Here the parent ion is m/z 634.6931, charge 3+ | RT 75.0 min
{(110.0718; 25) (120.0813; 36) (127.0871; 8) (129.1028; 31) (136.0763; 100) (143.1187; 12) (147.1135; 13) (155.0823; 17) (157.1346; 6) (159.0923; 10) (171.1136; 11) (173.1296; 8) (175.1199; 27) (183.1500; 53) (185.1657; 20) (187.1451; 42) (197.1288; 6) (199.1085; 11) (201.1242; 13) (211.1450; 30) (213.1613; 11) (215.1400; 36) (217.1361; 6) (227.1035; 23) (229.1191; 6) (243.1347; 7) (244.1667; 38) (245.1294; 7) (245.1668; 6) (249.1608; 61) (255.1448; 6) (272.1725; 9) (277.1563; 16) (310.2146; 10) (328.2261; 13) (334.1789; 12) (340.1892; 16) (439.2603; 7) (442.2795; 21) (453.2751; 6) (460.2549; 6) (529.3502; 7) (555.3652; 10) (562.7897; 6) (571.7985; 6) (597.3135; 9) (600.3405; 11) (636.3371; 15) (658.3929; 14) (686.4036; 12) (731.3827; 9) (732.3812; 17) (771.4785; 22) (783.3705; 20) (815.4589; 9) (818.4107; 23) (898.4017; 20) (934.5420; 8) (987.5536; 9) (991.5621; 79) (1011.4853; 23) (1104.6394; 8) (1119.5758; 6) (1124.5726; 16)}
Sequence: TLLVLSGVTSLSMLQDPK, probability 90%
PTMs: none
Chemical formula: C84H148N20O27S
Theoretical neutral mass: 1901.0544 Da
Precursor error: +1.6 ppm
Cleavages seen: 8 of 17
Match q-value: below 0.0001
Ion assignments: 147.1135 (y1+); 244.1667 (y2+); 600.3405 (y5+); 731.3827 (y6+); 818.4107 (y7+); 1119.5758 (y10+); 215.1400 (b2+); 328.2261 (b3+); 129.1028 (y1-H2O+); 197.1288 (b2-H2O+); 310.2146 (b3-H2O+); 187.1451 (a2+)

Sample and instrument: Protein cleavage by trypsin. Fragmented using HCD.